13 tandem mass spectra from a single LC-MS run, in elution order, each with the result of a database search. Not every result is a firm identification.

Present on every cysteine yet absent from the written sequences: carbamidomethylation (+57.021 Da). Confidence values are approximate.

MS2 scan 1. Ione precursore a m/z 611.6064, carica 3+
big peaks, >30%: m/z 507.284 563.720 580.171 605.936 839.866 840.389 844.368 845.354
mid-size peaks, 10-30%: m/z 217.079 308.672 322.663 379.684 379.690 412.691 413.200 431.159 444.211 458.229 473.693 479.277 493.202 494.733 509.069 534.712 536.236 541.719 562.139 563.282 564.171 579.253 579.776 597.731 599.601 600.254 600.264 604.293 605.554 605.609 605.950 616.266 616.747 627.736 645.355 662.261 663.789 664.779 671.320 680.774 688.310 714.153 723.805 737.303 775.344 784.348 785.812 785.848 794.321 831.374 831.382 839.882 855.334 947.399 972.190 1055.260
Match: HQQLHNETY(+79.97)QNNVK
Reliability: very high
Organism: Homo sapiens
Precursor neutral mass: 1831.797 Da
Marked peaks: {"845.35": "y6", "663.79": "y10(2+)", "784.35": "y12(2+)", "322.66": "b5(2+)", "379.69": "b6(2+)", "444.21": "b7(2+)", "494.73": "b8(2+)", "737.30": "b11(2+)", "794.32": "b12(2+)", "775.34": "y12-H2O(2+)", "839.87": "y13-NH3(2+)", "785.81": "b12-NH3(2+)", "605.61": "precursor-H2O(3+)", "605.94": "precursor-NH3(3+)", "605.95": "precursor-H2O(3+) isotope"}

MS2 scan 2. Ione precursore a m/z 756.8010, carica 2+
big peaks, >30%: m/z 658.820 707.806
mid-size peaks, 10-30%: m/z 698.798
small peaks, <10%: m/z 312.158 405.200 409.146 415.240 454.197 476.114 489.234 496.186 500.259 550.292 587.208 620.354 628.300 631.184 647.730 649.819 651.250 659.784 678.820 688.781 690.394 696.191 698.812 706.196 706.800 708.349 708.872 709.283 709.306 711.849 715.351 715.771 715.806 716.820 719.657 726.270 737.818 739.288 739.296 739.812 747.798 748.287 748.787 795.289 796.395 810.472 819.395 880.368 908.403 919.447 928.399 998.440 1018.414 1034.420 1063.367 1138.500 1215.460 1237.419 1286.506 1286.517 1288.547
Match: KAES(+79.97)TESIGSS(+79.97)EK
Reliability: low
Runners-up: KAES(+79.97)TESIGS(+79.97)SEK (low); KAES(+79.97)TES(+79.97)IGSSEK (very low)
Organism: Homo sapiens
Precursor neutral mass: 1511.587 Da
Marked peaks (first sequence): {"587.21": "y5", "496.19": "b4", "726.27": "b6", "1237.42": "b11", "489.23": "y5-H3PO4", "919.45": "y9-H3PO4", "1215.46": "y11-H3PO4", "1286.52": "y12-H3PO4", "312.16": "b3-NH3", "628.30": "b6-H3PO4", "795.29": "b7-H2O", "707.81": "precursor-H3PO4(2+)", "747.80": "precursor-H2O(2+)", "748.29": "precursor-NH3(2+)", "748.79": "precursor-NH3(2+) isotope"}

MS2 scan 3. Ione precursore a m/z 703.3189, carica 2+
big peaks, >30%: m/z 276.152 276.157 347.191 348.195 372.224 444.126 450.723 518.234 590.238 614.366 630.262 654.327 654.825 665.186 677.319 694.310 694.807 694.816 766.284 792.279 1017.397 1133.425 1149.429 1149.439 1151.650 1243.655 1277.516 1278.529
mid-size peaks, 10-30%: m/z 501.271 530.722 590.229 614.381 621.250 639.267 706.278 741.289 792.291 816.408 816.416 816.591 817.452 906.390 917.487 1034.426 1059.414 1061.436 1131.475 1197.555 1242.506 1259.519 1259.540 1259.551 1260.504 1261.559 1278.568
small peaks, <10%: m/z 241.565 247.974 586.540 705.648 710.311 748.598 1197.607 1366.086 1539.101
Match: KKDELSDY(+79.97)AEK
Reliability: very high
Organism: Homo sapiens
Precursor neutral mass: 1404.623 Da
Marked peaks: {"276.16": "y2", "347.19": "y3", "590.23": "y4", "792.28": "y6", "1149.44": "y9", "1277.52": "y10", "639.27": "y10(2+)", "372.22": "b3", "501.27": "b4", "816.41": "b7", "1259.52": "b10", "630.26": "b10(2+)", "1260.50": "y10-NH3", "1242.51": "b10-NH3", "621.25": "b10-H2O(2+)", "654.33": "precursor-H3PO4(2+)", "694.31": "precursor-H2O(2+)", "694.81": "precursor-NH3(2+)", "654.83": "precursor-H3PO4(2+) isotope", "694.82": "precursor-H2O(2+) isotope", "1278.53": "y10 isotope"}

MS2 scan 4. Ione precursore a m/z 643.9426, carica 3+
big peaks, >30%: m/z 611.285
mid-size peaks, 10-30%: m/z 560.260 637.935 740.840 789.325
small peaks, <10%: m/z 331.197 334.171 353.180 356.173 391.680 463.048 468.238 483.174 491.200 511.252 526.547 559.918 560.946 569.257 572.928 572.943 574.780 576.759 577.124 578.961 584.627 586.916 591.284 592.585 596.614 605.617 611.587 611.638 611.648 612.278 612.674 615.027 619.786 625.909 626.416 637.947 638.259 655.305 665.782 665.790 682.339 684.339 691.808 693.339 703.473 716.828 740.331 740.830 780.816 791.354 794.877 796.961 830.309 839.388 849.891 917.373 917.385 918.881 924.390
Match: PGPTPSGTNVGS(+79.97)SGRS(+79.97)PSK
Reliability: low
Runners-up: PGPTPSGTNVGSS(+79.97)GRS(+79.97)PSK (very low); PGPTPSGTNVGSSGRS(+79.97)PS(+79.97)K (very low); PGPTPSGTNVGS(+79.97)S(+79.97)GRSPSK (very low)
Organism: Homo sapiens
Precursor neutral mass: 1928.806 Da
Marked peaks (first sequence): {"331.20": "y3", "483.17": "y8(2+)", "789.33": "y15(2+)", "592.59": "y17(3+)", "611.59": "y18(3+)", "353.18": "b4", "716.83": "b15(2+)", "924.39": "y9-H3PO4", "569.26": "y11-H3PO4(2+)", "619.79": "y12-H3PO4(2+)", "691.81": "y14-H3PO4(2+)", "740.33": "y15-H3PO4(2+)", "780.82": "y15-NH3(2+)", "839.39": "y17-H3PO4(2+)", "791.35": "b9-H2O", "611.29": "precursor-H3PO4(3+)", "637.94": "precursor-H2O(3+)", "638.26": "precursor-NH3(3+)", "740.83": "y15-H3PO4(2+) isotope"}

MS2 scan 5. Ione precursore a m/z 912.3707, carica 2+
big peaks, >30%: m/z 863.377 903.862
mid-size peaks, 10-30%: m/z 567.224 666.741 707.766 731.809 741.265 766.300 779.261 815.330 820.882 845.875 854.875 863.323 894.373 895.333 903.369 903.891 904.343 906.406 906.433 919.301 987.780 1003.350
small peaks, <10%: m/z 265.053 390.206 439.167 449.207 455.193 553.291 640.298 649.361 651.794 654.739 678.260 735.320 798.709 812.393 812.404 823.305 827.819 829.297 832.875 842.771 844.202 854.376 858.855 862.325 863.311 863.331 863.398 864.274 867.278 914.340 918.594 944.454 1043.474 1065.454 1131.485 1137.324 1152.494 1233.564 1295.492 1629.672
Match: GHTESCSCPLQQS(+79.97)PR
Reliability: high
Organism: Homo sapiens
Precursor neutral mass: 1822.727 Da
Marked peaks: {"439.17": "y3", "567.22": "y4", "1065.45": "y8", "1152.49": "y9", "1629.67": "y13", "815.33": "y13(2+)", "919.30": "b8", "678.26": "y5-NH3", "1295.49": "y10-NH3", "741.27": "b7-H2O", "863.38": "precursor-H3PO4(2+)", "903.37": "precursor-H2O(2+)", "903.86": "precursor-NH3(2+)"}

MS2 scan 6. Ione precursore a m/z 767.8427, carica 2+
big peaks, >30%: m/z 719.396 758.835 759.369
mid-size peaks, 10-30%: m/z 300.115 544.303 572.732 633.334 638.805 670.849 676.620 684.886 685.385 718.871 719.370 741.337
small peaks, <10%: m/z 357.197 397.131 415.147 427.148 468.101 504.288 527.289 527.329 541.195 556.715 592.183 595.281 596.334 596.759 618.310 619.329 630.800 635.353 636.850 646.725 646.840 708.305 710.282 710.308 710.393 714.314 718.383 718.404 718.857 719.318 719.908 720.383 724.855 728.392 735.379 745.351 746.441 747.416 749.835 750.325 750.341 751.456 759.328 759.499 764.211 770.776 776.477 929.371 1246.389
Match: EESSY(+79.97)ILESNRK
Reliability: moderate
Runners-up: EESS(+79.97)YILESNRK (very low)
Organism: Homo sapiens
Precursor neutral mass: 1533.671 Da
Marked peaks (first sequence): {"504.29": "y4", "633.33": "y5", "595.28": "y9(2+)", "638.81": "y10(2+)", "728.39": "y6-H2O", "415.15": "b4-H2O", "718.86": "precursor-H3PO4(2+)", "758.84": "precursor-H2O(2+)", "759.33": "precursor-NH3(2+)"}

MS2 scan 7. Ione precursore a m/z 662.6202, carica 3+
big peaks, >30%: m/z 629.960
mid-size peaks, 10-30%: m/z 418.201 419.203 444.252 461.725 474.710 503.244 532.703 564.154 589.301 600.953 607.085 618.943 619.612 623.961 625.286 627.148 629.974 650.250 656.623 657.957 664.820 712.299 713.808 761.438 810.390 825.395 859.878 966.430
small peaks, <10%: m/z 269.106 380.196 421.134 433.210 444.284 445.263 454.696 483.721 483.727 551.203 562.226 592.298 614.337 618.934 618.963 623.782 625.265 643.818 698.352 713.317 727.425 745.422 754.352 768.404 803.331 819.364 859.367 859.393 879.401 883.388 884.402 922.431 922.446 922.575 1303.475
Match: MHIEKDET(+79.97)PLST(+79.97)PTAR
Reliability: high
Runners-up: MHIEKDET(+79.97)PLS(+79.97)TPTAR (very low)
Organism: Homo sapiens
Precursor neutral mass: 1984.839 Da
Marked peaks (first sequence): {"444.25": "y4", "625.27": "y5", "712.30": "y6", "825.40": "y7", "922.45": "y8", "461.73": "y8(2+)", "859.37": "y14(2+)", "618.93": "y15(3+)", "269.11": "b2", "754.35": "b6", "883.39": "b7", "532.70": "b8(2+)", "614.34": "y6-H3PO4", "503.24": "y9-H3PO4(2+)", "625.29": "y11-H3PO4(2+)", "810.39": "y14-H3PO4(2+)", "966.43": "b8-H3PO4", "483.72": "b8-H3PO4(2+)", "629.96": "precursor-H3PO4(3+)", "656.62": "precursor-H2O(3+)"}

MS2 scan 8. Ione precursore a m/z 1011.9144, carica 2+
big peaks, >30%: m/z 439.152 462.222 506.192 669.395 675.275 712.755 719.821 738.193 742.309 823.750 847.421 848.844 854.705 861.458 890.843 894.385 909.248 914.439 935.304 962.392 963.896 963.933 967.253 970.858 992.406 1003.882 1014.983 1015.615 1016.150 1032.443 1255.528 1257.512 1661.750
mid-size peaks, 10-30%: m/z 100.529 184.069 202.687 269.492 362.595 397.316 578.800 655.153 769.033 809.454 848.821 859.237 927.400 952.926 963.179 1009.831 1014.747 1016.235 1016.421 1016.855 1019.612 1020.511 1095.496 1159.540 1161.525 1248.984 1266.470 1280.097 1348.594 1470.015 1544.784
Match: IEENS(+79.97)LKEEES(+79.97)IEGEK
Reliability: high
Organism: Homo sapiens
Precursor neutral mass: 2021.814 Da
Marked peaks: {"462.22": "y4", "742.31": "y6", "1257.51": "y10", "890.84": "y14(2+)", "894.39": "b7", "1159.54": "y10-H3PO4"}

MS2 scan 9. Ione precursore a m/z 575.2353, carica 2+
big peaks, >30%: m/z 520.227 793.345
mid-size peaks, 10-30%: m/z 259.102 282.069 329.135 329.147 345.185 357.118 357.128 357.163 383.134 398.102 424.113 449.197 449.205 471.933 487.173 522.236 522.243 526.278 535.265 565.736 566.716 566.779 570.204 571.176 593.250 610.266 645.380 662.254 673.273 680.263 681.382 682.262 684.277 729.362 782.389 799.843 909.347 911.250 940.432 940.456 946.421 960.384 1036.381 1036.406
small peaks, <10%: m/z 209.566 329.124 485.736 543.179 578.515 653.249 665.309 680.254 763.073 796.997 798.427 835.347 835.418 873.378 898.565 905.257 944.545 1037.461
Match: LY(+79.97)ICAGCGR
Reliability: very high
Organism: Homo sapiens
Precursor neutral mass: 1148.456 Da
Marked peaks: {"449.20": "y4", "520.23": "y5", "680.26": "y6", "793.35": "y7", "1036.38": "y8", "357.12": "b2", "329.12": "a2", "566.72": "precursor-NH3(2+)"}

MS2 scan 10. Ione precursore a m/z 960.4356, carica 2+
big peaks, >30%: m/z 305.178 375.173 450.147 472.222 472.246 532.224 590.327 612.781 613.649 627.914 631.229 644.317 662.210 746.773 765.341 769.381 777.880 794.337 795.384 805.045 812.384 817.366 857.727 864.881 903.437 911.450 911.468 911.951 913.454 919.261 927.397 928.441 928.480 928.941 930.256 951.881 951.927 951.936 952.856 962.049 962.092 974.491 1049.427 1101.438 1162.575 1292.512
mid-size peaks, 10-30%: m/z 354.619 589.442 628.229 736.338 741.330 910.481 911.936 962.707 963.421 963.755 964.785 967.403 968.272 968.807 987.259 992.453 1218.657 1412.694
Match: TGQPM(+15.99)INLY(+79.97)TDRETGK
Reliability: moderate
Runners-up: TGQPM(+15.99)INLYT(+79.97)DRETGK (very low)
Organism: Homo sapiens
Precursor neutral mass: 1918.857 Da
Marked peaks (first sequence): {"305.18": "y3", "590.33": "y5", "1049.43": "y8", "817.37": "y13(2+)", "644.32": "b6", "741.33": "b7-NH3", "911.45": "precursor-H3PO4(2+)", "951.93": "precursor-NH3(2+)", "911.95": "precursor-H3PO4(2+) isotope"}

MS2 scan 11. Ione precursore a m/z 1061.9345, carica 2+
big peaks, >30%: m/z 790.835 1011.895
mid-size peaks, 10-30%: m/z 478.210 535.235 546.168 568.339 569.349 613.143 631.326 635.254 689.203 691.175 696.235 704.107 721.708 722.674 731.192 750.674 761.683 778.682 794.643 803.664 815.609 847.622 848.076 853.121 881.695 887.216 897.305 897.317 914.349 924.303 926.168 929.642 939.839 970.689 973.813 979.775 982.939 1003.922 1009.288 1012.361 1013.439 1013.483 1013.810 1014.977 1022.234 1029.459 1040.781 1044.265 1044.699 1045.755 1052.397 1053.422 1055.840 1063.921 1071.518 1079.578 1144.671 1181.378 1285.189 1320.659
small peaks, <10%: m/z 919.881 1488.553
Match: FQGEY(+79.97)GS(+79.97)DPEERPPNLK
Reliability: low
Precursor neutral mass: 2121.854 Da
Marked peaks: {"568.34": "y5", "1079.58": "y9", "1044.27": "b8", "1320.66": "y12-H3PO4", "1053.42": "precursor-NH3(2+)"}

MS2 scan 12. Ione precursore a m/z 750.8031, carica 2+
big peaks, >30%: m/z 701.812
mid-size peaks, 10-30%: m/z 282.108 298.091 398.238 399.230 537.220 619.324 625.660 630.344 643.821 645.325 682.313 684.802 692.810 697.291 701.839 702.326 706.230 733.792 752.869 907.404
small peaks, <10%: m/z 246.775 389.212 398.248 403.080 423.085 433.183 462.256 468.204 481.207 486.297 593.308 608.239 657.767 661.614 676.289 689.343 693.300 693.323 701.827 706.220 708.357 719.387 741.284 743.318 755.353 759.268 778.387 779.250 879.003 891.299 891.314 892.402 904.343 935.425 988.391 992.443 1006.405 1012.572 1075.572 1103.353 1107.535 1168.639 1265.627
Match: HCGLS(+79.97)LS(+79.97)STPPGK
Reliability: very low
Runners-up: HCGLS(+79.97)LSS(+79.97)TPPGK (very low); HCGLSLSS(+79.97)T(+79.97)PPGK (very low); HCGLS(+79.97)LSST(+79.97)PPGK (very low)
Precursor neutral mass: 1499.592 Da
Marked peaks (first sequence): {"398.24": "y4", "298.09": "b2", "468.20": "b4", "1103.35": "b9", "935.43": "y9-H3PO4", "537.22": "b5-H3PO4", "904.34": "b8-H3PO4", "701.81": "precursor-H3PO4(2+)"}

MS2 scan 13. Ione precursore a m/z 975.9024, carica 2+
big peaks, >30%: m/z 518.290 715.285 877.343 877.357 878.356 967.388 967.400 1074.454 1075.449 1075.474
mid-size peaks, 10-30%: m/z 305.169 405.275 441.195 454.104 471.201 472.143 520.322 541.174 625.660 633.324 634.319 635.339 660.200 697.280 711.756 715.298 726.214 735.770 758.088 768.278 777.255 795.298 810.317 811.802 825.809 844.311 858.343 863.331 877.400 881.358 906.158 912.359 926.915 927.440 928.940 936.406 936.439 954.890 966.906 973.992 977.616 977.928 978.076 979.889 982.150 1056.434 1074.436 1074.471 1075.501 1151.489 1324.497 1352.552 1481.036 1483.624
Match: KVYENY(+79.97)PTY(+79.97)DLTER
Reliability: low
Runners-up: KVY(+79.97)ENYPTY(+79.97)DLTER (very low); KVYENY(+79.97)PT(+79.97)YDLTER (very low)
Organism: Homo sapiens
Precursor neutral mass: 1949.790 Da
Marked peaks (first sequence): {"518.29": "y4", "633.32": "y5", "1074.45": "y8", "634.32": "b5", "877.34": "b6", "1075.45": "b8", "858.34": "y6-H2O", "1056.43": "y8-H2O", "926.92": "precursor-H3PO4(2+)", "966.91": "precursor-H2O(2+)", "967.39": "precursor-NH3(2+)"}

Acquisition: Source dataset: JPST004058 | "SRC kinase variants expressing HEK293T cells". Sample species: Homo sapiens. Experimental condition: strain: HEK293T; material: cell lysate; extract: TiO2 phosphopeptide enrichment. The proteins were cleaved with trypsin.